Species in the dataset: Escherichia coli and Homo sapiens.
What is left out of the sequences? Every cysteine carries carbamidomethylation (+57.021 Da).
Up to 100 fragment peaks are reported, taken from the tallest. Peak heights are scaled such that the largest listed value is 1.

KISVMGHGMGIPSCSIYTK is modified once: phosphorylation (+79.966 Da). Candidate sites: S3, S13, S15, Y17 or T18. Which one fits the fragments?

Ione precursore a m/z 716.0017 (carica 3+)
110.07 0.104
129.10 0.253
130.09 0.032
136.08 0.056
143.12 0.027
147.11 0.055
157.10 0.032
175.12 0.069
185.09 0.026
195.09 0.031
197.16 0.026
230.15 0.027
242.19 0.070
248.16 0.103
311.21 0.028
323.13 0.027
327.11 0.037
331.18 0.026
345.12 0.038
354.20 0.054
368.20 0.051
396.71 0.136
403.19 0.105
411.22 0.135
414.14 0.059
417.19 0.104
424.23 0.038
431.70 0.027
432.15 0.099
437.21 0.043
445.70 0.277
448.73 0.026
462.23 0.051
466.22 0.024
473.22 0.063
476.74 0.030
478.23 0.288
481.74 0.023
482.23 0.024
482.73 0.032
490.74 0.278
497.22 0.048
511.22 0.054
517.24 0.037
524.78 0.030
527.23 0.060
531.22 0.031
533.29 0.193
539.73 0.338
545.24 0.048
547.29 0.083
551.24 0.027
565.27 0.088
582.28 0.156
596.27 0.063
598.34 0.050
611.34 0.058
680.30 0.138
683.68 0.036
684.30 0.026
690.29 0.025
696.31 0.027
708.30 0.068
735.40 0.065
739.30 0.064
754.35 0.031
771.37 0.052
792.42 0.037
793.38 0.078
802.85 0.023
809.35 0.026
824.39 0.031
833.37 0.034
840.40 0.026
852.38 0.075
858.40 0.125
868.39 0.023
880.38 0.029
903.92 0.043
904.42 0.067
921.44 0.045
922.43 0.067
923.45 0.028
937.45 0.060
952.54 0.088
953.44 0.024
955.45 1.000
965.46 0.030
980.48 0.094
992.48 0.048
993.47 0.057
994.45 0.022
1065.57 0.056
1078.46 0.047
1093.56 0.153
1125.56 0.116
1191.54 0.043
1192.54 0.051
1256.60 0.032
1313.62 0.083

S3 is the modified position, so the peptide reads KIS[Phospho]VMGHGMGIPSCSIYTK. The ion evidence from y8++ at 478.23, b10++ at 539.73 and y8+ at 955.45 matches a modified S3 and not a modification on S13. Putting the modification on S3 matches y8++ at 478.23, b10++ at 539.73 and y8+ at 955.45; putting it on S15 does not. The assignment to S3 agrees with y8++ at 478.23, b10++ at 539.73 and y8+ at 955.45, while the assignment to Y17 does not.

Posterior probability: 0.99
Peak labels: immonium H (110.07), y1-H2O+ (129.10), y1-NH3+ (130.09), immonium Y (136.08), y1+ (147.11), PS-CO internal (157.10), PS internal (185.09), GH internal (195.09), y2-H2O+ (230.15), b2+ (242.19), y2+ (248.16), b3-H3PO4+ (311.21), PSC-H2O internal (327.11), PSC internal (345.12), b7-H3PO4++ (368.20), b8-H3PO4++ (396.71), y3+ (411.22), b7++ (417.19), PSCS internal (432.15), b8++ (445.70), b9-H3PO4++ (462.23), y8++ (478.23), b10-H3PO4++ (490.74), b9++ (511.22), b10-NH3++ (531.22), b10++ (539.73), PSCSI internal (545.24), b11-H3PO4++ (547.29), b11++ (596.27), b6-H3PO4+ (598.34), y5+ (611.34), b6+ (696.31), PSCSIY internal (708.30), b7-H3PO4+ (735.40), y14++ (754.35), y6+ (771.37), b8-H3PO4+ (792.42), b15-H2O++ (802.85), b7+ (833.37), y7+ (858.40), b16++ (868.39), y17-H3PO4++ (903.92), y17-H3PO4++ M+1 (904.42), b9-H3PO4+ (923.45), y8-H2O+ (937.45), y8+ (955.45), b10-H3PO4+ (980.48), b10+ (1078.46), b11-H3PO4+ (1093.56), y10+ (1125.56), b11+ (1191.54), b11+ M+1 (1192.54), y11+ (1256.60), y12+ (1313.62)